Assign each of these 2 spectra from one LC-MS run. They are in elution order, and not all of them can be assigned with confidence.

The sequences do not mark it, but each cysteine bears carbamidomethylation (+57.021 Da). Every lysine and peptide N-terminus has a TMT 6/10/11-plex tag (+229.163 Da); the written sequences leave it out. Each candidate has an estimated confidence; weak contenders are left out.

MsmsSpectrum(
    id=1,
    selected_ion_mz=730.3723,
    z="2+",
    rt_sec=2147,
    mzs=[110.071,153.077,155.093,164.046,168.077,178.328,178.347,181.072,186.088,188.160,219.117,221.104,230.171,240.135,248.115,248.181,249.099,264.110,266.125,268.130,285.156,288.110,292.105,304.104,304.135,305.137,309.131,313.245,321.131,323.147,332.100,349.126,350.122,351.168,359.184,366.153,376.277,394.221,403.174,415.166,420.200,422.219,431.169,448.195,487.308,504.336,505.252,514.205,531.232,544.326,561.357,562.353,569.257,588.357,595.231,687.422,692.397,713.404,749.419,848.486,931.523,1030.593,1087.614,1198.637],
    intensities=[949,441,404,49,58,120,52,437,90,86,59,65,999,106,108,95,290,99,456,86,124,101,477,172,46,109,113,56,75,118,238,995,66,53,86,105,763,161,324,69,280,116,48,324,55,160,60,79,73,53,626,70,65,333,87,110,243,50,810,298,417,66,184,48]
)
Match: unknown

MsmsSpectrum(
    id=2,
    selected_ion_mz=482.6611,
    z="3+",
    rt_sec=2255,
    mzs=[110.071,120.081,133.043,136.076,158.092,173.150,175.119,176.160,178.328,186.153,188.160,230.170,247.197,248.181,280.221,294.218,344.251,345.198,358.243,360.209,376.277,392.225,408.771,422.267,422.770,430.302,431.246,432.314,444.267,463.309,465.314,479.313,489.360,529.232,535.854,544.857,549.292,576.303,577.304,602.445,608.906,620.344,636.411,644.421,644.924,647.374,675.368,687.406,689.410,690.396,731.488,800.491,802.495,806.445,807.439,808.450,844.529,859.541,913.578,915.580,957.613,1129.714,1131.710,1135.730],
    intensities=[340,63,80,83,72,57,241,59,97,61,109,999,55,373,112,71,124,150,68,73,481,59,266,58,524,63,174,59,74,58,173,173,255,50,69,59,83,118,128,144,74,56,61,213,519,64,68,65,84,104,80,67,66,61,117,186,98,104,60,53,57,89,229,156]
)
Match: unknown

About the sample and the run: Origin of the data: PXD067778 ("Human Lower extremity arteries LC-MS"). The biological source of the sample is Homo sapiens. The sample: material: lower extremity artery. The protease here was trypsin. MS/MS on TripleTOF 5600, fragmentation by HCD.